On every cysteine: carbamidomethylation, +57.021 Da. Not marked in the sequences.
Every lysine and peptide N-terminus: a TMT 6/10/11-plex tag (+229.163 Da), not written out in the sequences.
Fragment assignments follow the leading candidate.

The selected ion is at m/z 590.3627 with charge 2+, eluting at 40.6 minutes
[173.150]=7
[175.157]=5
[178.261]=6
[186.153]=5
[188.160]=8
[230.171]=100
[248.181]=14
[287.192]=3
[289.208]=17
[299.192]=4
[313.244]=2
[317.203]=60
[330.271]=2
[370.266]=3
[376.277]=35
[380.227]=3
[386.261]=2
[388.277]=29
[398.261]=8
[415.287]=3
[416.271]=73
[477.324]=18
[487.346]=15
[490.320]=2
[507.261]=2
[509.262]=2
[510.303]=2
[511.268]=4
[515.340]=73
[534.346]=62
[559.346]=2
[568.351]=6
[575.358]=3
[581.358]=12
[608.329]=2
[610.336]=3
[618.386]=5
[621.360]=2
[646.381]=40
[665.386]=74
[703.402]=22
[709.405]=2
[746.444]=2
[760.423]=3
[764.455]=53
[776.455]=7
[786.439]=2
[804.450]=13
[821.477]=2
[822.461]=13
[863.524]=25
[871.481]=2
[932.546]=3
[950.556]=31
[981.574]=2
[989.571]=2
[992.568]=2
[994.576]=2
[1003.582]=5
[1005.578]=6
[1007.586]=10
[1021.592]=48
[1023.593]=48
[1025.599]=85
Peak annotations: {"376.28": "y1 +K", "477.32": "y2 +T", "534.35": "y3 +G", "665.39": "y4 +M", "764.46": "y5 +V", "863.52": "y6 +V", "317.20": "b1 +S", "416.27": "b2 +V", "515.34": "b3 +V", "646.38": "b4 +M", "703.40": "b5 +G", "804.45": "b6 +T", "746.44": "y5-H2O", "398.26": "b2-H2O", "786.44": "b6-H2O", "289.21": "a1", "388.28": "a2", "487.35": "a3", "618.39": "a4", "776.46": "a6", "581.36": "parent-H2O++", "230.17": "tag ion"}
ID: SVVMGTK
ID confidence: very high
Modified residues: only the fixed ones; Theoretical neutral mass: 1178.7099 Da; Precursor error: +0.8 ppm; Share of listed intensity explained: 68%; Bond coverage: 6 of 6; Measured neutral mass: 1178.711 Da; Order taken from the database: none

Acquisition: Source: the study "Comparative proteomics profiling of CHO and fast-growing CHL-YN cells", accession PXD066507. The sample material stems from Cricetulus griseus. The sample: tmt channels: CHO-K1-IgG cells, CHL-YN-IgG cells, lung tissue (triplicates); fraction: 24. The proteins underwent trypsin digestion. The spectra come from Orbitrap Fusion Lumos, and fragmentation was by HCD.